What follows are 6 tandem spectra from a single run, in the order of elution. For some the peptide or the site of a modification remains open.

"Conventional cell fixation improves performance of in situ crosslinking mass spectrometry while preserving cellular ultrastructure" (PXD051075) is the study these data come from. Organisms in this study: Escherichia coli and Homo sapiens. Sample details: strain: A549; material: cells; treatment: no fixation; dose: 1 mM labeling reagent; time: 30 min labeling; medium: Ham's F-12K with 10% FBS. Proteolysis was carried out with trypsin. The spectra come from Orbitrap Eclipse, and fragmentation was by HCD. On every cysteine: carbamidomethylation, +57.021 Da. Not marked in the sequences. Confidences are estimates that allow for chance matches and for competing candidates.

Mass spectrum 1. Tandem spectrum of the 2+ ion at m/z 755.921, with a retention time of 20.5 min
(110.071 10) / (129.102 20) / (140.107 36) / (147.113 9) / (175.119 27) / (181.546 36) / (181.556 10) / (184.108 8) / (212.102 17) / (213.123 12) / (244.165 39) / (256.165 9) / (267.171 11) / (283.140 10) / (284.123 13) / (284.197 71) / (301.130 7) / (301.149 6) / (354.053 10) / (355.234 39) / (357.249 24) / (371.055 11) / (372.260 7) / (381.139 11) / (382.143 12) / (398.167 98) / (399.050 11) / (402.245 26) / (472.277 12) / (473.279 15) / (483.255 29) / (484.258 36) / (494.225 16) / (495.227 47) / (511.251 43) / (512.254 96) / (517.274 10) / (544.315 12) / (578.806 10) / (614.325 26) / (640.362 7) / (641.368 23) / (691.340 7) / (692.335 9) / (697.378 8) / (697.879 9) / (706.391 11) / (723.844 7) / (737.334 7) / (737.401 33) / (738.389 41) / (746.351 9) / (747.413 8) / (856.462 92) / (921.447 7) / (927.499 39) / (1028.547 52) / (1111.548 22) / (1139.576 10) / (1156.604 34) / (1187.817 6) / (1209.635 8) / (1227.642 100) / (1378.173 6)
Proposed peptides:
- VK[Propionyl]AQTAPNKDVQR (fairly high, 90%)
Chemical formula: C64H111N21O21; Explained intensity: 40%
Peaks accounted for:
(110.071 10) ? / (129.102 20) ? / (140.107 36) ? / (147.113 9) ? / (175.119 27) y1 / (181.546 36) ? / (181.556 10) ? / (184.108 8) ? / (212.102 17) ? / (213.123 12) ? / (244.165 39) ? / (256.165 9) ? / (267.171 11) b2-NH3 / (283.140 10) int. APN / (284.123 13) ? / (284.197 71) b2 / (301.130 7) ? / (301.149 6) int. AQT / (354.053 10) ? / (355.234 39) b3 / (357.249 24) ? / (371.055 11) ? / (372.260 7) ? / (381.139 11) ? / (382.143 12) ? / (398.167 98) ? / (399.050 11) ? / (402.245 26) y3 / (472.277 12) ? / (473.279 15) ? / (483.255 29) ? / (484.258 36) ? / (494.225 16) ? / (495.227 47) ? / (511.251 43) ? / (512.254 96) ? / (517.274 10) y4 / (544.315 12) ? / (578.806 10) y10++ / (614.325 26) y11++ / (640.362 7) ? / (641.368 23) ? / (691.340 7) ? / (692.335 9) ? / (697.378 8) y12-H2O++ / (697.879 9) y12-NH3++ / (706.391 11) y12++ / (723.844 7) ? / (737.334 7) ? / (737.401 33) ? / (738.389 41) ? / (746.351 9) ? / (747.413 8) parent-NH3++ / (856.462 92) y7 / (921.447 7) ? / (927.499 39) y8 / (1028.547 52) y9 / (1111.548 22) ? / (1139.576 10) y10-NH3 / (1156.604 34) y10 / (1187.817 6) ? / (1209.635 8) y11-H2O / (1227.642 100) y11 / (1378.173 6) ?

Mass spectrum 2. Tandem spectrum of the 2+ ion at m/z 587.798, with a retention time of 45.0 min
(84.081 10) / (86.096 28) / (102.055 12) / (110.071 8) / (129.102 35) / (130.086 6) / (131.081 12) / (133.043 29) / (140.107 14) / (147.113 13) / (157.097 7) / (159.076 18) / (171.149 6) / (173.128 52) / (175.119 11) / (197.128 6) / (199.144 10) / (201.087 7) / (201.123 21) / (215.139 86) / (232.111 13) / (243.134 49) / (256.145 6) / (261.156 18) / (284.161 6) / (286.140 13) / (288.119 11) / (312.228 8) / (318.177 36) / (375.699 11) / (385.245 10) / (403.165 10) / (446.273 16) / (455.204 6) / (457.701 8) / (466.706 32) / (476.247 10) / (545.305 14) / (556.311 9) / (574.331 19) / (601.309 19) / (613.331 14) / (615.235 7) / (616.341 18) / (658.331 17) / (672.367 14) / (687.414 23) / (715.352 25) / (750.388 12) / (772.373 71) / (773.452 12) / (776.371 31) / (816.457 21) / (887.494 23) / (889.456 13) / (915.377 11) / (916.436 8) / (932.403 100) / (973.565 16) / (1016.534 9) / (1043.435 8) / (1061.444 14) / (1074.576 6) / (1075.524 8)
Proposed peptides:
- VGELCAGK[Propionyl]ER (low, 40%)
Peaks accounted for:
(84.081 10) ? / (86.096 28) imm L/I / (102.055 12) imm E / (110.071 8) ? / (129.102 35) a2 / (130.086 6) ? / (131.081 12) ? / (133.043 29) imm C(cam) / (140.107 14) ? / (147.113 13) ? / (157.097 7) b2 / (159.076 18) ? / (171.149 6) ? / (173.128 52) ? / (175.119 11) y1 / (197.128 6) ? / (199.144 10) ? / (201.087 7) ? / (201.123 21) ? / (215.139 86) ? / (232.111 13) ? / (243.134 49) ? / (256.145 6) ? / (261.156 18) ? / (284.161 6) ? / (286.140 13) b3 / (288.119 11) ? / (312.228 8) ? / (318.177 36) ? / (375.699 11) ? / (385.245 10) ? / (403.165 10) ? / (446.273 16) ? / (455.204 6) ? / (457.701 8) ? / (466.706 32) ? / (476.247 10) ? / (545.305 14) y4 / (556.311 9) ? / (574.331 19) ? / (601.309 19) ? / (613.331 14) ? / (615.235 7) ? / (616.341 18) y5 / (658.331 17) ? / (672.367 14) ? / (687.414 23) ? / (715.352 25) ? / (750.388 12) ? / (772.373 71) ? / (773.452 12) ? / (776.371 31) y6 / (816.457 21) ? / (887.494 23) ? / (889.456 13) y7 / (915.377 11) ? / (916.436 8) ? / (932.403 100) ? / (973.565 16) ? / (1016.534 9) ? / (1043.435 8) ? / (1061.444 14) ? / (1074.576 6) ? / (1075.524 8) y9

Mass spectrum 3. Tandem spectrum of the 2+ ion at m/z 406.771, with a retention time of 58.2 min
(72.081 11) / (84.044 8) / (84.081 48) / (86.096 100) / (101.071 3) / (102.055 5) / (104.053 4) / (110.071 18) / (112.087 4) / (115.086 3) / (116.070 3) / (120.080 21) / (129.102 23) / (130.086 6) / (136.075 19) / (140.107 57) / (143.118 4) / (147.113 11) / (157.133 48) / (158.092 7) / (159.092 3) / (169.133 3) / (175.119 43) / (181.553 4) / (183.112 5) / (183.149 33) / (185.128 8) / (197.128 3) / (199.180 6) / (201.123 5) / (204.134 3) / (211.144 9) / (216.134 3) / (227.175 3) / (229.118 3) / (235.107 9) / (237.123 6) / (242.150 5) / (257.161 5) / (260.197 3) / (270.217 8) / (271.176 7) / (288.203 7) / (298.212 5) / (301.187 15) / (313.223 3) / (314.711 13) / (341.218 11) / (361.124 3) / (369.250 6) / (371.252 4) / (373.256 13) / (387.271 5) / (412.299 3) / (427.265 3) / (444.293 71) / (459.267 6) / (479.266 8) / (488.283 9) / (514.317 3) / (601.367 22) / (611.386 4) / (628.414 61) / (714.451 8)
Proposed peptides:
- ALK[Propionyl]GVLR (fairly high, 90%)
Chemical formula: C37H69N11O9; Explained intensity: 50%
Peaks accounted for:
(72.081 11) imm V / (84.044 8) ? / (84.081 48) ? / (86.096 100) imm L/I / (101.071 3) ? / (102.055 5) ? / (104.053 4) ? / (110.071 18) ? / (112.087 4) imm R-NH3 / (115.086 3) ? / (116.070 3) ? / (120.080 21) ? / (129.102 23) ? / (130.086 6) ? / (136.075 19) ? / (140.107 57) ? / (143.118 4) ? / (147.113 11) ? / (157.133 48) a2 / (158.092 7) y1-NH3 / (159.092 3) ? / (169.133 3) ? / (175.119 43) y1 / (181.553 4) ? / (183.112 5) ? / (183.149 33) ? / (185.128 8) b2 / (197.128 3) ? / (199.180 6) ? / (201.123 5) ? / (204.134 3) ? / (211.144 9) ? / (216.134 3) ? / (227.175 3) ? / (229.118 3) ? / (235.107 9) ? / (237.123 6) ? / (242.150 5) int. K[Propionyl]G / (257.161 5) ? / (260.197 3) ? / (270.217 8) int. LK[Propionyl]-CO / (271.176 7) y2-NH3 / (288.203 7) y2 / (298.212 5) int. LK[Propionyl] / (301.187 15) ? / (313.223 3) ? / (314.711 13) y5++ / (341.218 11) int. K[Propionyl]GV / (361.124 3) ? / (369.250 6) b3 / (371.252 4) y6++ / (373.256 13) ? / (387.271 5) y3 / (412.299 3) ? / (427.265 3) y4-NH3 / (444.293 71) y4 / (459.267 6) ? / (479.266 8) ? / (488.283 9) ? / (514.317 3) ? / (601.367 22) ? / (611.386 4) y5-NH3 / (628.414 61) y5 / (714.451 8) ?

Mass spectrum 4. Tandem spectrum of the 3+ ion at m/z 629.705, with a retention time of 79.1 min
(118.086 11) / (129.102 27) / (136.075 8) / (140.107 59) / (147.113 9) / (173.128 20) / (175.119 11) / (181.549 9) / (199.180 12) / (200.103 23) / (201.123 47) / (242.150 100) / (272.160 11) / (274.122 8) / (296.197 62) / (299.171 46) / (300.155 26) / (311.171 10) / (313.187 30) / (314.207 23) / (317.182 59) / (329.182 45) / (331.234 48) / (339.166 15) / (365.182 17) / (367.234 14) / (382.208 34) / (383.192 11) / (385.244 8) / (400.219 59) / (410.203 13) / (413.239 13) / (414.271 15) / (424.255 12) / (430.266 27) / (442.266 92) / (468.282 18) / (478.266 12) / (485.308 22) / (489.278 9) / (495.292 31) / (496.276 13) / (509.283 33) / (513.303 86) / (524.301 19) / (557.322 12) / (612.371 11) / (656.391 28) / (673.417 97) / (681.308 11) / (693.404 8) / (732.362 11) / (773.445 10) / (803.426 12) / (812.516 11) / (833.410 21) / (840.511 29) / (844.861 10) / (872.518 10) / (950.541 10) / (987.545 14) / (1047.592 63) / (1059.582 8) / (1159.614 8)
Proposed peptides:
- RGLVMVK[Propionyl]PGSIK[Propionyl]PHQK (low, 40%)
Peaks accounted for:
(118.086 11) ? / (129.102 27) y1-H2O / (136.075 8) ? / (140.107 59) ? / (147.113 9) y1 / (173.128 20) ? / (175.119 11) ? / (181.549 9) ? / (199.180 12) ? / (200.103 23) ? / (201.123 47) ? / (242.150 100) ? / (272.160 11) ? / (274.122 8) ? / (296.197 62) ? / (299.171 46) ? / (300.155 26) ? / (311.171 10) ? / (313.187 30) ? / (314.207 23) ? / (317.182 59) ? / (329.182 45) ? / (331.234 48) ? / (339.166 15) ? / (365.182 17) ? / (367.234 14) ? / (382.208 34) ? / (383.192 11) ? / (385.244 8) ? / (400.219 59) ? / (410.203 13) ? / (413.239 13) ? / (414.271 15) ? / (424.255 12) ? / (430.266 27) ? / (442.266 92) ? / (468.282 18) ? / (478.266 12) ? / (485.308 22) ? / (489.278 9) ? / (495.292 31) ? / (496.276 13) ? / (509.283 33) y4 / (513.303 86) ? / (524.301 19) y9++ / (557.322 12) b5 / (612.371 11) ? / (656.391 28) b6 / (673.417 97) ? / (681.308 11) ? / (693.404 8) y5 / (732.362 11) ? / (773.445 10) ? / (803.426 12) ? / (812.516 11) a7 / (833.410 21) ? / (840.511 29) b7 / (844.861 10) ? / (872.518 10) ? / (950.541 10) y8 / (987.545 14) ? / (1047.592 63) y9 / (1059.582 8) ? / (1159.614 8) ?

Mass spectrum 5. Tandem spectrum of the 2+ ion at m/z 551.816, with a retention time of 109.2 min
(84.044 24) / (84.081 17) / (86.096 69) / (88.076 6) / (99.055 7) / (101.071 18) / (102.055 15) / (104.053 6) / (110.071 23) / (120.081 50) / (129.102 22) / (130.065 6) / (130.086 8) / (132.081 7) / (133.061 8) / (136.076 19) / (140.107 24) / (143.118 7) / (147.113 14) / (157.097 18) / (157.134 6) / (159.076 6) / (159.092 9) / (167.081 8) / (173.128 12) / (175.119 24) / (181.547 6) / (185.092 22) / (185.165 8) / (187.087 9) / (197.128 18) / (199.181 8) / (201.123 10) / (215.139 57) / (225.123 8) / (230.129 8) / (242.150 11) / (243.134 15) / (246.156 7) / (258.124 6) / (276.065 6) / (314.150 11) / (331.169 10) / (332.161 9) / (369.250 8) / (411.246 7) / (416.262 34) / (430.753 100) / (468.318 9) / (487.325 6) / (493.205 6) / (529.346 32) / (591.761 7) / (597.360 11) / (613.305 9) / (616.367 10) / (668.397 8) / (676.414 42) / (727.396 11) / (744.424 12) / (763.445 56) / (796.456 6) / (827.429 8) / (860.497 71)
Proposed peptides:
- ELPSFLGK[Propionyl]R (fairly high, 90%)
Chemical formula: C51H83N13O14; Explained intensity: 61%
Peaks accounted for:
(84.044 24) imm E-H2O / (84.081 17) ? / (86.096 69) imm L/I / (88.076 6) ? / (99.055 7) ? / (101.071 18) ? / (102.055 15) a1 / (104.053 6) ? / (110.071 23) ? / (120.081 50) imm F / (129.102 22) ? / (130.065 6) ? / (130.086 8) ? / (132.081 7) ? / (133.061 8) ? / (136.076 19) ? / (140.107 24) ? / (143.118 7) ? / (147.113 14) ? / (157.097 18) int. PS-CO / (157.134 6) ? / (159.076 6) ? / (159.092 9) ? / (167.081 8) int. PS-H2O / (173.128 12) ? / (175.119 24) y1 / (181.547 6) ? / (185.092 22) int. PS / (185.165 8) ? / (187.087 9) ? / (197.128 18) ? / (199.181 8) ? / (201.123 10) ? / (215.139 57) a2 / (225.123 8) b2-H2O / (230.129 8) ? / (242.150 11) int. GK[Propionyl] / (243.134 15) b2 / (246.156 7) ? / (258.124 6) ? / (276.065 6) ? / (314.150 11) int. PSF-H2O / (331.169 10) ? / (332.161 9) int. PSF / (369.250 8) ? / (411.246 7) ? / (416.262 34) y3 / (430.753 100) y7++ / (468.318 9) ? / (487.325 6) ? / (493.205 6) ? / (529.346 32) y4 / (591.761 7) ? / (597.360 11) ? / (613.305 9) ? / (616.367 10) ? / (668.397 8) ? / (676.414 42) y5 / (727.396 11) ? / (744.424 12) ? / (763.445 56) y6 / (796.456 6) ? / (827.429 8) ? / (860.497 71) y7

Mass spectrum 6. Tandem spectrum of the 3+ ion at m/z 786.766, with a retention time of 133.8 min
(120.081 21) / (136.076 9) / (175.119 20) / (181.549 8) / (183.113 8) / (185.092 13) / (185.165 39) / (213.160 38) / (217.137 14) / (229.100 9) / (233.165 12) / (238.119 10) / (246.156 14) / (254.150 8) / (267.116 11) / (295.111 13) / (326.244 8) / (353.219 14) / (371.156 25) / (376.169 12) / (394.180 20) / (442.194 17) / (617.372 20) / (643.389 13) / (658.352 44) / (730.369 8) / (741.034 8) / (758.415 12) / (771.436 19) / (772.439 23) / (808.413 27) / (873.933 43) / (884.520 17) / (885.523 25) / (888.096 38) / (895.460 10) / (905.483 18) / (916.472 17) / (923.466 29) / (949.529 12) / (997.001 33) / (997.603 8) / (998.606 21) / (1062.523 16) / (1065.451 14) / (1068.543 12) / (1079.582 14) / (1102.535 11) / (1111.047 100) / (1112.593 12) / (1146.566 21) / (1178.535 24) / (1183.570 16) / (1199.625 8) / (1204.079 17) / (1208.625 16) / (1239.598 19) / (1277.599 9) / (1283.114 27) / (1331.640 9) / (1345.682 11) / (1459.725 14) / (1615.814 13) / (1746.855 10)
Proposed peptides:
- LHCLK[Propionyl]LQPLSPVPSDIEISR (very low, 30%)
Peaks accounted for:
(120.081 21) ? / (136.076 9) ? / (175.119 20) y1 / (181.549 8) ? / (183.113 8) ? / (185.092 13) ? / (185.165 39) ? / (213.160 38) ? / (217.137 14) ? / (229.100 9) ? / (233.165 12) ? / (238.119 10) ? / (246.156 14) ? / (254.150 8) ? / (267.116 11) ? / (295.111 13) ? / (326.244 8) ? / (353.219 14) ? / (371.156 25) ? / (376.169 12) ? / (394.180 20) ? / (442.194 17) ? / (617.372 20) ? / (643.389 13) ? / (658.352 44) ? / (730.369 8) ? / (741.034 8) ? / (758.415 12) ? / (771.436 19) ? / (772.439 23) ? / (808.413 27) ? / (873.933 43) ? / (884.520 17) ? / (885.523 25) ? / (888.096 38) ? / (895.460 10) ? / (905.483 18) ? / (916.472 17) y8 / (923.466 29) ? / (949.529 12) b7 / (997.001 33) ? / (997.603 8) ? / (998.606 21) ? / (1062.523 16) ? / (1065.451 14) ? / (1068.543 12) ? / (1079.582 14) ? / (1102.535 11) ? / (1111.047 100) ? / (1112.593 12) y10 / (1146.566 21) ? / (1178.535 24) ? / (1183.570 16) ? / (1199.625 8) y11 / (1204.079 17) ? / (1208.625 16) ? / (1239.598 19) ? / (1277.599 9) ? / (1283.114 27) ? / (1331.640 9) ? / (1345.682 11) ? / (1459.725 14) ? / (1615.814 13) ? / (1746.855 10) ?